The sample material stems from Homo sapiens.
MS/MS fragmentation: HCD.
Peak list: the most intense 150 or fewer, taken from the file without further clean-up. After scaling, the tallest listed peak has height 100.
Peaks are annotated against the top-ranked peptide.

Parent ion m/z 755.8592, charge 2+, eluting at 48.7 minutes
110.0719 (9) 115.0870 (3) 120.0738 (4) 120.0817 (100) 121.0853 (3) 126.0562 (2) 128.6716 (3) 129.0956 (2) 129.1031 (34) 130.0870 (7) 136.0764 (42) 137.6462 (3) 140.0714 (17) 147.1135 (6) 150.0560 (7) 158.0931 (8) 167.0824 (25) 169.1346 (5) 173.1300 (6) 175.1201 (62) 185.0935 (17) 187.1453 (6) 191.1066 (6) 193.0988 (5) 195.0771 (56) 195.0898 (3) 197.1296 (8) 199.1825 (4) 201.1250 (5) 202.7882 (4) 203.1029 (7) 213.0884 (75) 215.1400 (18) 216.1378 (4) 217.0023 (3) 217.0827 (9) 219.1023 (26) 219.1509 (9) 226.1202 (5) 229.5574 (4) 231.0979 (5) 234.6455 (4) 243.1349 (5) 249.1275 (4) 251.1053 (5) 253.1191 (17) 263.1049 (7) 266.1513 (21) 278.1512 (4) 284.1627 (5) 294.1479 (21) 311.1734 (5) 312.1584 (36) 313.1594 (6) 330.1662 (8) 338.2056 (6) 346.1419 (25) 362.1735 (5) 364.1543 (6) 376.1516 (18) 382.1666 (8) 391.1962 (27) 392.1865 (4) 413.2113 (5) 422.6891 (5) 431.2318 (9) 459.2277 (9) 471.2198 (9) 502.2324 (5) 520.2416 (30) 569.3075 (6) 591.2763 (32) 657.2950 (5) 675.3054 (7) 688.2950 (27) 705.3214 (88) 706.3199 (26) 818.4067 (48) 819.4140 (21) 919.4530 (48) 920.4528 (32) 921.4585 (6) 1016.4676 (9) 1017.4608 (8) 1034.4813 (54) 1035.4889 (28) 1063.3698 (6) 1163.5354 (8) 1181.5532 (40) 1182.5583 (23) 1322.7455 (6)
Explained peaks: 120.0817 imm(F), 121.0853 imm(F) 13C, 158.0931 y1-NH3, 173.1300 int TV-CO, 175.1201 y1, 187.1453 int TI-CO, 197.1296 int TI-H2O, 201.1250 int TV, 203.1029 a2, 213.0884 b2-H2O, 215.1400 int TI, 217.0827 int DT, 231.0979 b2, 263.1049 int FD, 312.1584 b3-H2O, 313.1594 b3-H2O 13C, 330.1662 b3, 346.1419 int FDT-H2O, 362.1735 int VFD, 364.1543 int FDT, 391.1962 y3, 459.2277 b4-H2O, 502.2324 y4-H2O, 520.2416 y4, 591.2763 y5, 675.3054 b6-H2O, 688.2950 y6-NH3, 705.3214 y6, 706.3199 y6 13C, 818.4067 y7, 819.4140 y7 13C, 919.4530 y8, 920.4528 y8 13C, 921.4585 y8 13C2, 1016.4676 y9-H2O, 1034.4813 y9, 1035.4889 y9 13C, 1163.5354 y10-H2O, 1181.5532 y10, 1182.5583 y10 13C
Candidate: ETVFDTINAETDR (firm)
Mods: none
Chemical formula: C63H99N17O26
Calculated monoisotopic mass: 1509.6947 Da
Error: +6.0 ppm
Cleavages seen: 10 of 12
Source protein: Beta-adrenergic receptor kinase 1 (GRK2, P25098)
Residues: 523-535
Neutral mass: 1509.704 Da